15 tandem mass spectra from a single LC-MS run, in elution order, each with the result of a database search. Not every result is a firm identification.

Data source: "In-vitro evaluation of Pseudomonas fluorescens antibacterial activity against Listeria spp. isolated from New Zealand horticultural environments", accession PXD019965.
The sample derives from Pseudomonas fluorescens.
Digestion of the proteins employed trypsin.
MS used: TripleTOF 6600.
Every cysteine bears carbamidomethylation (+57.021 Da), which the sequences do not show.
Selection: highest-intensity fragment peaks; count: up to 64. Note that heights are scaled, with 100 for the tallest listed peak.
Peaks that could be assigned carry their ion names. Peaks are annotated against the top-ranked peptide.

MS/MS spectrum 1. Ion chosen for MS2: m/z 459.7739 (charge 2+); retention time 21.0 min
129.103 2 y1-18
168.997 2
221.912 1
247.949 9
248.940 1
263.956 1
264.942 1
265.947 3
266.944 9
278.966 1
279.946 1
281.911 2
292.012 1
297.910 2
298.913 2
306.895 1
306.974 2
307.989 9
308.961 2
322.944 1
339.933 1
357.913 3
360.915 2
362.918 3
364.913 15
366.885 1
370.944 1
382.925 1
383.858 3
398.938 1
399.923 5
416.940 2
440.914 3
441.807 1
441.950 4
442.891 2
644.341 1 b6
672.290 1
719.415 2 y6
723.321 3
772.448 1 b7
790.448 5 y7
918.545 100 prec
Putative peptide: KAAEIMKK (90%)
PTMs: none
Precursor error: -3.9 ppm
Explained intensity: 52%
Source protein: Large ribosomal subunit protein uL22 (rplV, Q3K5Z3)
Residues: 42-49

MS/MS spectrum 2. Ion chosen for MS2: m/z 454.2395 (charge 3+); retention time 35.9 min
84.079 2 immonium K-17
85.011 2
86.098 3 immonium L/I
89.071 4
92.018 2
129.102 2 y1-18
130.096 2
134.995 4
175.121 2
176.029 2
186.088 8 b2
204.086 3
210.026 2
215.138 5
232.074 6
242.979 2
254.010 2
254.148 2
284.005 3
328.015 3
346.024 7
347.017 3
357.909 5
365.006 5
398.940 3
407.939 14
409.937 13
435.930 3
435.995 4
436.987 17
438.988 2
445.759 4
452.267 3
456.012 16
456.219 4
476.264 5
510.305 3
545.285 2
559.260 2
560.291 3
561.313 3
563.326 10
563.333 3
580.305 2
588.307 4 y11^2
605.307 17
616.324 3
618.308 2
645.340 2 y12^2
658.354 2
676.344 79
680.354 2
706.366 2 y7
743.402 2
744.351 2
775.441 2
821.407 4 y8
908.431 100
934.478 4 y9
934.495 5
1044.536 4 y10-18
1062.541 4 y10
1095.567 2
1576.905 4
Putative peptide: ANIQLDTADKSGK (90%)
PTMs: none
Precursor error: -2.0 ppm
Explained intensity: 9%

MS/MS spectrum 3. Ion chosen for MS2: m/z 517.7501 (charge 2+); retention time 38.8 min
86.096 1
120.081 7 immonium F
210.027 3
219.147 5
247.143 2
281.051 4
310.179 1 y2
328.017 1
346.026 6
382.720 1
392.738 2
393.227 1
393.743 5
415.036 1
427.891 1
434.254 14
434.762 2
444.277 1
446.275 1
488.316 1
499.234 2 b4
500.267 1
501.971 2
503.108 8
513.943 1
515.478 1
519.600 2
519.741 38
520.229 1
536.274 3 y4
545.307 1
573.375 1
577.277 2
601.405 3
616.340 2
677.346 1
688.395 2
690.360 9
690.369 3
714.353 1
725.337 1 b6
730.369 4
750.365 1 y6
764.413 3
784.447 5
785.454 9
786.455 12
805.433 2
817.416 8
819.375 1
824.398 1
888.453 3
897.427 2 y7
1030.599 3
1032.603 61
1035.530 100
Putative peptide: HFVDPEYK (90%)
PTMs: none
Precursor error: -1.2 ppm
Explained intensity: 5%

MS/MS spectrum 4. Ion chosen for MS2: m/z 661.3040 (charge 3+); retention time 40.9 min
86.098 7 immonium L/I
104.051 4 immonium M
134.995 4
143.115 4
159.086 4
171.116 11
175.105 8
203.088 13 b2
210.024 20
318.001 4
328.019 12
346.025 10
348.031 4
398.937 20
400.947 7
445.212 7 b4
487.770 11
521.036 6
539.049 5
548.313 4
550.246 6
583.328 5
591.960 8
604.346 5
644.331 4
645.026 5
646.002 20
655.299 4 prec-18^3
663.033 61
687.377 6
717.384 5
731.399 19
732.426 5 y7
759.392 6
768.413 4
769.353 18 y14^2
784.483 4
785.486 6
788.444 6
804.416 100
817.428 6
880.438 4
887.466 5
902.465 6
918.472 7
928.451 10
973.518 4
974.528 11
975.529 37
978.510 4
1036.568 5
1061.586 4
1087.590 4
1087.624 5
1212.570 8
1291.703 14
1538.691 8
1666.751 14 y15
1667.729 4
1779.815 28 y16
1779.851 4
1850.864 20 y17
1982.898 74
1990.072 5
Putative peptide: MALEGNDENEM[Oxidation]GTTAVRK (70%) or MALEGNDENEM[Oxidation]GTTAVKR (20%)
More than one sequence is compatible with the scan.

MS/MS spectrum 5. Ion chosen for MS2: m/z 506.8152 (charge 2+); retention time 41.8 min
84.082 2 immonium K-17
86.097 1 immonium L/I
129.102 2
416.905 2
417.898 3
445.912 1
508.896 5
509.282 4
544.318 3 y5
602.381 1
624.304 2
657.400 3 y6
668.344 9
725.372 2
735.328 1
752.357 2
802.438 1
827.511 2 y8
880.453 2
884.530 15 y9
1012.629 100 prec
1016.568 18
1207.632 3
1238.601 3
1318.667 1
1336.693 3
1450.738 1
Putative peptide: KGGILINAAR (90%)
PTMs: none
Precursor error: -3.0 ppm
Explained intensity: 65%

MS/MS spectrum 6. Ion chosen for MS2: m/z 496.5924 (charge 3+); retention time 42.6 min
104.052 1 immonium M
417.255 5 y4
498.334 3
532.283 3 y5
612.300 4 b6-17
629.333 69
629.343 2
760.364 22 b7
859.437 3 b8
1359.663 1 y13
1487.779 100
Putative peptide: KGDLTNMVPDGKGR (90%)
PTMs: none
Precursor error: -0.6 ppm
Explained intensity: 18%

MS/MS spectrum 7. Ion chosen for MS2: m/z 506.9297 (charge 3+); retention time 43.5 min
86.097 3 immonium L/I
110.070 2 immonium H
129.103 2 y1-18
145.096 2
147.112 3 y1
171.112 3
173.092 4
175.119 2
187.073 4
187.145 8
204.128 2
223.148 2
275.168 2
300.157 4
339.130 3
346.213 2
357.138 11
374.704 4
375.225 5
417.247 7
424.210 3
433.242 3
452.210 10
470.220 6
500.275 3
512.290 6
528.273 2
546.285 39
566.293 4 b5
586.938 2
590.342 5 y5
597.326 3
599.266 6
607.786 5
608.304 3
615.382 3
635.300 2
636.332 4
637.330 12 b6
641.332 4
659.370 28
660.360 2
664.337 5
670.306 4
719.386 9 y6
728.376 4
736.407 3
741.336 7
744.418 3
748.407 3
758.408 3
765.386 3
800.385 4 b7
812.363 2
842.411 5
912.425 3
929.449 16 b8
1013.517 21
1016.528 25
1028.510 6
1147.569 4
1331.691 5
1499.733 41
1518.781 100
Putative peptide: HLISDAYEESKVK (90%)
PTMs: none
Precursor error: -3.5 ppm
Explained intensity: 12%

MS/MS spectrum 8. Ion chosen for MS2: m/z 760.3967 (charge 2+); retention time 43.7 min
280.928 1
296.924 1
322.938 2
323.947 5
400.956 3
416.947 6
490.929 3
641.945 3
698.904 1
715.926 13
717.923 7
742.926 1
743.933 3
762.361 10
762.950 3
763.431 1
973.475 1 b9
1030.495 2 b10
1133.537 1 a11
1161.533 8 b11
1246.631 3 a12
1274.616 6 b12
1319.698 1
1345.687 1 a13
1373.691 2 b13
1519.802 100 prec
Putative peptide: GSSQSLRQEGMIVK (90%)
PTMs: none
Precursor error: -2.4 ppm
Explained intensity: 66%
Source protein: Adenosylhomocysteinase (ahcY, C3K3G6)
Residues: 235-248

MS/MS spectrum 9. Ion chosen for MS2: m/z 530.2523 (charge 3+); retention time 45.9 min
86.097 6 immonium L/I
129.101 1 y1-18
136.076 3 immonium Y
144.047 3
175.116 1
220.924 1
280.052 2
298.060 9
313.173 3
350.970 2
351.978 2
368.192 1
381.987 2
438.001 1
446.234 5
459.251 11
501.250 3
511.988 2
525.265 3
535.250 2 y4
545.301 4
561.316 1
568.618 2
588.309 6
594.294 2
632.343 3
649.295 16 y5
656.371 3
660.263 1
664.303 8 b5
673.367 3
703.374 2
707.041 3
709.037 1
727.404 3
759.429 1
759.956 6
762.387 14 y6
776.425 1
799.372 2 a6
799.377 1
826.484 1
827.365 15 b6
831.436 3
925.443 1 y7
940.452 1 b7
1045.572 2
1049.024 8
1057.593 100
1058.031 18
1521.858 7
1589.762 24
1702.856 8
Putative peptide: SQREYYLNEQMK (90%)
PTMs: none
Precursor error: -0.0 ppm
Explained intensity: 21%

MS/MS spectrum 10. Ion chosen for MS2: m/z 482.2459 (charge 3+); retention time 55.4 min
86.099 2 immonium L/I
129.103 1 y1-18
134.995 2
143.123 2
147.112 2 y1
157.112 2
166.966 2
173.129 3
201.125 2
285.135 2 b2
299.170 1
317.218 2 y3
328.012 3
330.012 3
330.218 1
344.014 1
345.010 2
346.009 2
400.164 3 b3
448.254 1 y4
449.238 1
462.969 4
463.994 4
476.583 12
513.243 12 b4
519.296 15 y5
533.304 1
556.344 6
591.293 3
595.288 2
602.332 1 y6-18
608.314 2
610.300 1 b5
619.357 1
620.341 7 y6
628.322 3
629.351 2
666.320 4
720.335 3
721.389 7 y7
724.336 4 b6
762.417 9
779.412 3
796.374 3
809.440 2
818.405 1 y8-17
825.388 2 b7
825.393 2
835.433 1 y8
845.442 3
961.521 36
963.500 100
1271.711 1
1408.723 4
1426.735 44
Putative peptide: FHDIPNTTAMAVK (99%)
PTMs: none
Precursor error: -1.5 ppm
Explained intensity: 19%
Source protein: Orotidine 5'-phosphate decarboxylase (pyrF, Q3K8H1)
Residues: 65-77

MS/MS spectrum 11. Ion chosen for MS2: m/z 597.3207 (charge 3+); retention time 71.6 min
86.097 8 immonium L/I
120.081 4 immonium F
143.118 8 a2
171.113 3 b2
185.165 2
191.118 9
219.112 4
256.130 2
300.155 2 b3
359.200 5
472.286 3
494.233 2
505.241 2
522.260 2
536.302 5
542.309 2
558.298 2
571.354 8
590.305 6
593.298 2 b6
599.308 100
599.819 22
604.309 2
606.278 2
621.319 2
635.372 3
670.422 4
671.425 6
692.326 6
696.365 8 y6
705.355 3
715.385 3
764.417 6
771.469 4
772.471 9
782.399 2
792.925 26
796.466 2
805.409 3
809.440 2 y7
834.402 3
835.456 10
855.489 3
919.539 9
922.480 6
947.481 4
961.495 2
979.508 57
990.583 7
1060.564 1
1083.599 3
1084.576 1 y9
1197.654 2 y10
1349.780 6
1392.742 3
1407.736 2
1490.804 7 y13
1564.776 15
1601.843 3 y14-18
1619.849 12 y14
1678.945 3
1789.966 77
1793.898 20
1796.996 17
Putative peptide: GIEVGHIFQLGNKYSK (90%)
PTMs: none
Precursor error: -6.7 ppm
Explained intensity: 10%
Source protein: Proline--tRNA ligase (proS, Q3KH16)
Residues: 406-421

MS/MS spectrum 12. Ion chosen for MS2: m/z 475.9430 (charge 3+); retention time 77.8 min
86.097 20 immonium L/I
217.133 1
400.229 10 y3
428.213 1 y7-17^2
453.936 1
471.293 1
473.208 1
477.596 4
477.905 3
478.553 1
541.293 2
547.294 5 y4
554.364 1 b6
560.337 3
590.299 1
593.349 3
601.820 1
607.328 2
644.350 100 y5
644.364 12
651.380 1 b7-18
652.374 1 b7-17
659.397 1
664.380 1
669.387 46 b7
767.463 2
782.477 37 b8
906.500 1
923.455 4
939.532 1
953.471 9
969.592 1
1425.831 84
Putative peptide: LKAAGIDIPFPQR (90%)
PTMs: none
Precursor error: -4.8 ppm
Explained intensity: 61%

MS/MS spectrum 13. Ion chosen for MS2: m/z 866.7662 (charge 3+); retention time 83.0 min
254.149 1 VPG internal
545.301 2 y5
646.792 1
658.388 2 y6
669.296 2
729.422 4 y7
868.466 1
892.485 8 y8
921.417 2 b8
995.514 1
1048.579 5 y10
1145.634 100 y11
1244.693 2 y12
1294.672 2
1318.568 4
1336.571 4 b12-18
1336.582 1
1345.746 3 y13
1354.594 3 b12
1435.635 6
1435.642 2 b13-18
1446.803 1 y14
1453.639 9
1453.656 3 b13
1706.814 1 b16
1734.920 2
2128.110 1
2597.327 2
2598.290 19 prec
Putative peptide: GFIHVDDHCATTVPGVYAIGDVVR (90%)
PTMs: only the fixed ones
Precursor error: +2.7 ppm
Explained intensity: 84%

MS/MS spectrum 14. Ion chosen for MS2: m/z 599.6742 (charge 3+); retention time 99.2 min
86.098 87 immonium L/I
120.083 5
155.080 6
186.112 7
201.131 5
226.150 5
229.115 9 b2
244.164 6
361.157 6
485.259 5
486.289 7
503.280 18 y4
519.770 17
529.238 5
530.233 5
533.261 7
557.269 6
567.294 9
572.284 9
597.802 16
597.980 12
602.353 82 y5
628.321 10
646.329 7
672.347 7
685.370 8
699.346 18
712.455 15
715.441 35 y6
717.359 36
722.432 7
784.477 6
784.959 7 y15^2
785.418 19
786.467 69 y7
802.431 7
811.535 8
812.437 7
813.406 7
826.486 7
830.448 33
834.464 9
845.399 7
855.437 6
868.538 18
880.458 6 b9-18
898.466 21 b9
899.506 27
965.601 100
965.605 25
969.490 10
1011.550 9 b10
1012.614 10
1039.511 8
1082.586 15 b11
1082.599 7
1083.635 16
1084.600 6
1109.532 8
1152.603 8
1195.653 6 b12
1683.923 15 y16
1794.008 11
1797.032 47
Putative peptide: LDGQDGKALLALVDQLK (90%)
PTMs: none
Precursor error: -2.0 ppm
Explained intensity: 36%
Source protein: Alanine--tRNA ligase (alaS, Q3K892)
Residues: 777-793

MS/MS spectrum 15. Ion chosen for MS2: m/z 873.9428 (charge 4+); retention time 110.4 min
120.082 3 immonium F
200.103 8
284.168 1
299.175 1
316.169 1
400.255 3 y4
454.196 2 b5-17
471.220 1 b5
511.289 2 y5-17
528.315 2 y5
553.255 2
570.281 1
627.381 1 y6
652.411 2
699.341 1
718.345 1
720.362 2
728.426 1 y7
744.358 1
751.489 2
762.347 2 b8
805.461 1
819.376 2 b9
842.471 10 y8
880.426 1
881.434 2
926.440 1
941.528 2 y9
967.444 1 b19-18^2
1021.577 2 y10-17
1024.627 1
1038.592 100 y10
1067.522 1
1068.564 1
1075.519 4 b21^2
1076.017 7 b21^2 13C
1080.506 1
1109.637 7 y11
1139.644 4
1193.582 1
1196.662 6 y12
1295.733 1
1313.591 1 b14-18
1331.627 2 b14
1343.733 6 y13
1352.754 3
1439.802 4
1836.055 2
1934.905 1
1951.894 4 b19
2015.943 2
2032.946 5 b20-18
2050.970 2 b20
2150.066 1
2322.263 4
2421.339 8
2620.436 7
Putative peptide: QGGDLGSFGPGQMVKEFDTVVFSAPVNTVQGPVK (90%)
PTMs: none
Precursor error: +0.7 ppm
Explained intensity: 71%